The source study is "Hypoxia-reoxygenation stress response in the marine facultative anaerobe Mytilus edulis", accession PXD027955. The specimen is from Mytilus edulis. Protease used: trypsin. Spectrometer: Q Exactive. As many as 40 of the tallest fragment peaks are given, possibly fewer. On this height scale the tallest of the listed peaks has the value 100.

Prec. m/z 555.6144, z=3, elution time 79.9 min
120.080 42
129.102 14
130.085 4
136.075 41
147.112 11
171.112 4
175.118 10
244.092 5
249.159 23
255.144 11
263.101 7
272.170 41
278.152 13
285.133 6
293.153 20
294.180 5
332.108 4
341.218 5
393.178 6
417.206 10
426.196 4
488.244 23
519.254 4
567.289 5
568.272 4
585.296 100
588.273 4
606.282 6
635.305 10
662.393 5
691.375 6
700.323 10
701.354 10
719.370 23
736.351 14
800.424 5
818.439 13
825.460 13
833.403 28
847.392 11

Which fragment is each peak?
y5 at 585.296 | immonium F at 120.080 | y2 at 272.170 | b6 at 719.370 | y4 at 488.244 | y5++ at 293.153 | b7 at 818.439 | y2-NH3 at 255.144 | y7 at 847.392 | y6 at 700.323 | y1 at 175.118 | b6-H2O at 701.354 | int FD at 263.101 | a6 at 691.375 | b5 at 606.282 | b7-H2O at 800.424 | y5-H2O at 567.289 | int NE at 244.092 | b5-H2O at 588.273 | b4 at 519.254 | y5-NH3 at 568.272

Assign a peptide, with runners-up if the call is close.
1) KFNESLVFDPSEPR (99%)

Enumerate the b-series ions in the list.
b4, b5, b6 and b7.